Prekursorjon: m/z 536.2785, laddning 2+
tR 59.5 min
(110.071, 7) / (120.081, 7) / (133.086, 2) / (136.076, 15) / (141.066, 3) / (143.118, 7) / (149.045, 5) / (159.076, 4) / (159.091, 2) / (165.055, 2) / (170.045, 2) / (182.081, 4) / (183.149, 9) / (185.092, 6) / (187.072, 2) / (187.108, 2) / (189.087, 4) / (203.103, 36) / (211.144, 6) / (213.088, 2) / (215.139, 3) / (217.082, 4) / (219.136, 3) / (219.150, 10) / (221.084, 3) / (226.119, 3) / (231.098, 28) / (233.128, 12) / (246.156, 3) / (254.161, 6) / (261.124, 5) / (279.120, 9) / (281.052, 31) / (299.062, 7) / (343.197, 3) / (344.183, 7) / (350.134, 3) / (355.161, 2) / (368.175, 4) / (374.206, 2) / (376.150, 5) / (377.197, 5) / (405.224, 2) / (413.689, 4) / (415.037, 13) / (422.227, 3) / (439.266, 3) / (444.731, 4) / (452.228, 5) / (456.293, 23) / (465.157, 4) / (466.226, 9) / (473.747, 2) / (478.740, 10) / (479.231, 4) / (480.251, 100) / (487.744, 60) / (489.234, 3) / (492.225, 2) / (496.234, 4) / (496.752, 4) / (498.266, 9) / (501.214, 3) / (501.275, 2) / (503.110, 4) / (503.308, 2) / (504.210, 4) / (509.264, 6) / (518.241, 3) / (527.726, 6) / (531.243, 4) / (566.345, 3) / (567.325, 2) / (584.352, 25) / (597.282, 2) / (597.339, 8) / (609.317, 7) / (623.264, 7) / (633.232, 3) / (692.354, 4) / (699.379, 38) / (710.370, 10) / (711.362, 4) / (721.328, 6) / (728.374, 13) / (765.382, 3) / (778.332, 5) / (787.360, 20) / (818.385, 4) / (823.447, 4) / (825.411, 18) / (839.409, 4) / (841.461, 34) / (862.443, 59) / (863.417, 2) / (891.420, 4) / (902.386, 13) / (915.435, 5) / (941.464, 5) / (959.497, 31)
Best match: TELMVHQTI
ID confidence: 0.99
Modified residues: none; Calculated monoisotopic mass: 1070.5430 Da; Precursor mass error: -0.5 ppm; Intensity explained: 30%; Bonds covered: 5 of 8; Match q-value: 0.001; Protein: Zinc finger protein 607 (ZNF607, Q96SK3); Protein positions: 127-135; Neutral mass: 1070.542 Da
Marked peaks: 110.071 -> imm H; 203.103 -> a2; 213.088 -> b2-H2O; 215.139 -> y2-H2O; 231.098 -> b2; 343.197 -> y3-H2O; 344.183 -> b3; 368.175 -> int MVH; 480.251 -> y4-H2O; 496.234 -> int MVHQ; 498.266 -> y4; 597.339 -> y5; 710.370 -> y6-H2O; 728.374 -> y6; 823.447 -> y7-H2O; 839.409 -> b7; 841.461 -> y7
Likely co-fragmented peptide: LPYDQPLRA [z=2] - 211.144 -> b2; 246.156 -> y2; 374.206 -> b3; 456.293 -> y4; 489.234 -> b4; 584.352 -> y5; 699.379 -> y6; 862.443 -> y7; 959.497 -> y8

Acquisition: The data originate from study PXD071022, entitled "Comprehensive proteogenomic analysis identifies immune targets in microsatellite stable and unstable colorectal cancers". In terms of species, the sample is from Homo sapiens. Sample details: material: primary tumor tissue (large intestine); clinical group: mucinous adenocarcinoma; extract: HLA class I peptides (W6/32 immunoprecipitation). No protease was added before measurement. Which instrument? Orbitrap Ascend.